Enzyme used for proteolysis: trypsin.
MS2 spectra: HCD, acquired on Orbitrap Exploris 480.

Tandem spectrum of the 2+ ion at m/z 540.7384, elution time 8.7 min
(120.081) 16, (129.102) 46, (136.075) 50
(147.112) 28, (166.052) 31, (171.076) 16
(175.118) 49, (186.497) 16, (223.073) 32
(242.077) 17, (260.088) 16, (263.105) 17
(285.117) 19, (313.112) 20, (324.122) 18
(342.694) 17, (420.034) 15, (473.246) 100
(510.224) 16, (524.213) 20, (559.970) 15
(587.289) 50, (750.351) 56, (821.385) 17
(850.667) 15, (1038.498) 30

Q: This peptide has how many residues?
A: 10 amino acid residues.

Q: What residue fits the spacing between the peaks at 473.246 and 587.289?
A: The observed gap, 114.043, agrees with the residue mass of asparagine (N), 114.043.

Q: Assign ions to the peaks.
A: 175.118 [y1] | 473.246 [y4] | 587.289 [y5] | 750.351 [y6] | 821.385 [y7] | 260.088 [b3] | 242.077 [b3-H2O] | 313.112 [b4-H2O] | 136.075 [Imm-Y]

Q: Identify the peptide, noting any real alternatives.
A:
1. GDSAYNPSNR: high, 99%

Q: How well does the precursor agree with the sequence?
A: Taking 540.7389 as the calculated m/z, the error equals -0.9 ppm.